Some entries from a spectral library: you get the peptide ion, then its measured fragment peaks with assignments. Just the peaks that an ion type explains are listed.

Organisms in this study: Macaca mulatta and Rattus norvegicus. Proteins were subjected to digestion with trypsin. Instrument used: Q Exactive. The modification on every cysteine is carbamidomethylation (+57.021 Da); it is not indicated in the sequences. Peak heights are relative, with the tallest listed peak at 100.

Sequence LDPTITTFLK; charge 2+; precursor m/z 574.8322
84.081[20] "imm K-NH3"
86.097[100] "imm L/I"
120.080[19] "imm F"
129.102[37] "y_1-H2O"
130.086[10] "y_1-NH3"
147.112[19] "y_1"
171.112[17] "PT-CO internal"
181.097[9] "PT-H2O internal"
197.128[6] "TI-H2O internal"
199.106[15] "PT internal"
201.122[20] "a_2"
215.138[3] "TI internal"
229.116[10] "b_2"
260.197[7] "y_2"
298.175[3] "a_3"
407.263[6] "y_3"
460.775[25] "y_8^2"
508.311[8] "y_4"
609.360[21] "y_5"
722.441[32] "y_6"
823.487[34] "y_7"
920.538[20] "y_8"
Estimated confidence: almost certain, 99%